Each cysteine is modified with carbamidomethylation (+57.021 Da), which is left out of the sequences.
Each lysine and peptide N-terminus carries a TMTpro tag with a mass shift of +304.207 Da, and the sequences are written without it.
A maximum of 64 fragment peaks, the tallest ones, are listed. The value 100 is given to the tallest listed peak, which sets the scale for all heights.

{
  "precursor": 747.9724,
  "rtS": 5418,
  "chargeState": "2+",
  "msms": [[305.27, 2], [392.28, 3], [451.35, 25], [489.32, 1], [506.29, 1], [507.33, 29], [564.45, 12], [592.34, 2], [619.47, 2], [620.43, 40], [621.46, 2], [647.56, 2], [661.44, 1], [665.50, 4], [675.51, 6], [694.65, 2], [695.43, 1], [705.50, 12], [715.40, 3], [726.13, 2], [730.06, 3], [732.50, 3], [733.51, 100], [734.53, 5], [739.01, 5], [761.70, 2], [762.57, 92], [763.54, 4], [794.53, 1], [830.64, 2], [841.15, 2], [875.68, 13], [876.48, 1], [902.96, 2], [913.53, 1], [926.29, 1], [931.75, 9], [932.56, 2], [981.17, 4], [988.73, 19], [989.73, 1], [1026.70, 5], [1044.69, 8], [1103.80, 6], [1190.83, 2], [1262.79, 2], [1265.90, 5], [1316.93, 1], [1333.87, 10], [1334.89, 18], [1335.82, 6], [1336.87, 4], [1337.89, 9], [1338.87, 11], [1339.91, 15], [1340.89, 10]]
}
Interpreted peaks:
451.35	y_1+
564.45	y_2+
665.50	y_3+
762.57	y_4+
875.68	y_5+
988.73	y_6+
1103.80	y_7+
392.28	b_1+
507.33	b_2+
620.43	b_3+
733.51	b_4+
931.75	b_6+
1044.69	b_7+
489.32	b_2-H2O+
715.40	b_4-H2O+
1026.70	b_7-H2O+
705.50	a_4+
739.01	p-H2O++
621.46	b_3+ 13C
734.53	b_4+ 13C
763.54	y_4+ 13C
932.56	b_6+ 13C
989.73	y_6+ 13C
Suggested sequence: SDLIPTIK (very strong)
Modifications: only the fixed ones
Chemical formula: C56[13C]14H121N11[15N]4O19
Calculated monoisotopic mass: 1493.9314 Da
Precursor error: -0.8 ppm
Bonds covered: 7 of 7
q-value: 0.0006
Source protein: DNA replication complex GINS protein PSF1 (GINS1, Q14691)
Residues the ladder does not order: none

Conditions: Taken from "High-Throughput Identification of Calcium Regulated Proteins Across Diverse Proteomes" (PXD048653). Taxon: Homo sapiens. enzyme=trypsin. Precursors were fragmented using CID; instrument: Orbitrap Eclipse. Fragment m/z values are accurate only to about 0.5.